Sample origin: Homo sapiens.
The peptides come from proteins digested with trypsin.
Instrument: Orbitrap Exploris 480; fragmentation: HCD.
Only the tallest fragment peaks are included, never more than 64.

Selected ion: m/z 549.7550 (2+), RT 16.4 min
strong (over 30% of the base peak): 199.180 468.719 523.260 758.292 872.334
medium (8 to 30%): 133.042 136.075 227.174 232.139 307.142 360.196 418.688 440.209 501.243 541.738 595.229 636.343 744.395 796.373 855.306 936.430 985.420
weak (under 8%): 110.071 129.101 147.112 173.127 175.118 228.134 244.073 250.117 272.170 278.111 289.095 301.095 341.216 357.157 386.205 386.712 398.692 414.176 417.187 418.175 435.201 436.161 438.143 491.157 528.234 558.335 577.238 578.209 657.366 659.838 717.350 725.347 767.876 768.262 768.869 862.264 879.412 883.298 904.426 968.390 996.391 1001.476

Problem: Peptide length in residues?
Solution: 8 amino acid residues.

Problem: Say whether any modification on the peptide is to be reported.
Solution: Reportable modification: yes; carbamidomethylation on C5 and carbamidomethylation on C7.

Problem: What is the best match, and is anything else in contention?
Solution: LLNYC(+57.02)QC(+57.02)K, probability 99%

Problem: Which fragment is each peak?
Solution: 872.334 = y6+, 199.180 = a2+, 758.292 = y5+, 595.229 = y4+, 227.174 = b2+, 136.075 = imm(Y), 985.420 = y7+, 855.306 = y6-NH3+, 307.142 = y2+, 133.042 = imm(C(cam)), 250.117 = internal NY-CO, 435.201 = y3+, 341.216 = b3+, 418.175 = y3-NH3+, 968.390 = y7-NH3+, 228.134 = internal LN, 129.101 = y1-H2O+, 417.187 = y3-H2O+, 289.095 = internal C(+57.02)Q, 438.143 = internal NYC(+57.02), 147.112 = y1+, 578.209 = y4-NH3+, 278.111 = internal NY

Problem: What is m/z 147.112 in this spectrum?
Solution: m/z 147.112: y1+, the last residue (K), charge 1+.